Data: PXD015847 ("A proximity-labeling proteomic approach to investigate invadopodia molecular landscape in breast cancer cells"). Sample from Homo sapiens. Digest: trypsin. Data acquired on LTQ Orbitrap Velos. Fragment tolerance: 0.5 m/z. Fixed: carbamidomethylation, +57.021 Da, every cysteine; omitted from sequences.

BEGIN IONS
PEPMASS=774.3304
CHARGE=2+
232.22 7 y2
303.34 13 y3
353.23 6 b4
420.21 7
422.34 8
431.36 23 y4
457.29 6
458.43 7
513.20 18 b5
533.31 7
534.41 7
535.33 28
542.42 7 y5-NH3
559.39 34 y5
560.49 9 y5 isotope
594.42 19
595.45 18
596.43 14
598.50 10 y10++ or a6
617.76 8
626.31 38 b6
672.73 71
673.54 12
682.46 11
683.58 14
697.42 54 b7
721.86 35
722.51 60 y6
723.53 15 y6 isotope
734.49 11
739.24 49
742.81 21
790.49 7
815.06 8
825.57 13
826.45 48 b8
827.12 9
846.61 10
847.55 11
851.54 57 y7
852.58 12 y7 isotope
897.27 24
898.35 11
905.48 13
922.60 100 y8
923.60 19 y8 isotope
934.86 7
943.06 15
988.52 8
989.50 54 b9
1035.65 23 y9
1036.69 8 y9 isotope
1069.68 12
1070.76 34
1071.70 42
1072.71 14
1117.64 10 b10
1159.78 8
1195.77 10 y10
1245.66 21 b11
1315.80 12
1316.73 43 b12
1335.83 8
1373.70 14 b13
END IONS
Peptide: SGDACIAEYQQAGR plus a sodium ion in place of a proton (+21.982 Da), site not determined (very likely)
Source protein: Bifunctional ligase/repressor BirA (birA, P06709); Residues: 103-116; Species: Escherichia coli; Neutral mass: 1546.646 Da